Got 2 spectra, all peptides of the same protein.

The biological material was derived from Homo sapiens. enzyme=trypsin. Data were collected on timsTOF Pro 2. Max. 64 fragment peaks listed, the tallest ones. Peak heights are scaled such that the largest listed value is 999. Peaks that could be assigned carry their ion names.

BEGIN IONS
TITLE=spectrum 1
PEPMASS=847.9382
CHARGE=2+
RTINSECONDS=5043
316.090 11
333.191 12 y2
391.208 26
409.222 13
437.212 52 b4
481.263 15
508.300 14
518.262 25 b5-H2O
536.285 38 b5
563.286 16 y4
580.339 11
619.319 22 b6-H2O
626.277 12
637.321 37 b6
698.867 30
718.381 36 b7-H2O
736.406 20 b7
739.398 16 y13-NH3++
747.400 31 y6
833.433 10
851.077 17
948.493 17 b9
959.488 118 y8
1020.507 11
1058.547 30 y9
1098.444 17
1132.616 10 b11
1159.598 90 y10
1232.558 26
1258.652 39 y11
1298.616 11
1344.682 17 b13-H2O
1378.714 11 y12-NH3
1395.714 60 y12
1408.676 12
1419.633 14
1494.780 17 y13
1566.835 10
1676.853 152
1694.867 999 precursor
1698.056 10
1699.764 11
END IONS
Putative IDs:
* EAVHVTVPDAITEWK 0.99

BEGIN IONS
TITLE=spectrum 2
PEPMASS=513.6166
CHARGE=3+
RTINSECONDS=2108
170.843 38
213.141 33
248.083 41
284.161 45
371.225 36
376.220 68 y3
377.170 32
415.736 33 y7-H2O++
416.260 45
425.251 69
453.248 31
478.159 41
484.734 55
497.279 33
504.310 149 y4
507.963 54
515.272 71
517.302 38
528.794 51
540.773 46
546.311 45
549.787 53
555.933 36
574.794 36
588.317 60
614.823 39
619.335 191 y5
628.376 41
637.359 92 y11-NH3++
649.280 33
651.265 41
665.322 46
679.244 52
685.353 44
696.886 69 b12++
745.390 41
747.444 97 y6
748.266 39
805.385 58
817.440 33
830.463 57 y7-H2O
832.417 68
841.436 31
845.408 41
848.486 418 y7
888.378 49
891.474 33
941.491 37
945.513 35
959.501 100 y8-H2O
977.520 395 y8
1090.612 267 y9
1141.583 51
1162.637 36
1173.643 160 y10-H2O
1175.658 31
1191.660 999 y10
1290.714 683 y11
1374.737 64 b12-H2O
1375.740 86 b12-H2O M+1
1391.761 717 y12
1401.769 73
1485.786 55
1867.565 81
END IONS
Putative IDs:
* FTVTLETKDKTQK 0.99

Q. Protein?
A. Alpha-2-macroglobulin-like protein 1 (A2ML1, A8K2U0).

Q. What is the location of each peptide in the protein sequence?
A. FTVTLETKDKTQK (52-64), EAVHVTVPDAITEWK (750-764).

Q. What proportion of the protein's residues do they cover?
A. 2% (28 of 1454 residues).